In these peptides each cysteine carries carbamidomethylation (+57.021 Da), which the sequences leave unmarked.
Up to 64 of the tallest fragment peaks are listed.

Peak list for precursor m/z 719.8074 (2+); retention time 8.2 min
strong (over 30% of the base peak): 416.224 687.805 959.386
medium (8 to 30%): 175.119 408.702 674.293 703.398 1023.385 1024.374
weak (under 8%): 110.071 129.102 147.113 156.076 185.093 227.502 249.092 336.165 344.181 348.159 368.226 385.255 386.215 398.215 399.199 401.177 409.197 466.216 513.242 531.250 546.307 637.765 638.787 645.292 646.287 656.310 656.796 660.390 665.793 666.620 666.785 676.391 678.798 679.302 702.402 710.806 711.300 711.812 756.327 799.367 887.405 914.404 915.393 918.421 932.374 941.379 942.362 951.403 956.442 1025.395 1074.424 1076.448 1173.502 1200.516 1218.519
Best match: M(ox)TVCDERDPSGR
Chance of being right: 99%
Molecular formula: C54H91N19O23S2
Precursor error: +1.8 ppm
Explained intensity: 69%
Backbone bonds with an ion: 9 of 11
From protein: Tumor-associated calcium signal transducer 2 (TACSTD2, F1MSN2)
Residues: 37-48
Organism: Bos taurus
Ion assignments:
y1 175.119
y4 416.224
y5 531.250
y6²⁺ 344.181
y7²⁺ 408.702
y8²⁺ 466.216
y11²⁺ 646.287
b2 249.092
b3 348.159
b8 1023.385
y4-H2O 398.215
y4-NH3 399.199
y5-H2O 513.242
y7-NH3 799.367
y8-NH3 914.404
y9-NH3 1074.424
y10-NH3 1173.502
b2-CH4SO 185.093
b8-CH4SO 959.386
precursor-CH4SO²⁺ 687.805
precursor-H2O²⁺ 710.806
precursor-NH3²⁺ 711.300
internal DER 401.177

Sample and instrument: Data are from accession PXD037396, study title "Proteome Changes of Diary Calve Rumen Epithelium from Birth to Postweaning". Sample source (organism): Bos taurus. Experimental condition: strain: Holstein; material: rumen epithelium. The digestion used trypsin. MS instrument: Q Exactive HF | fragmentation: HCD.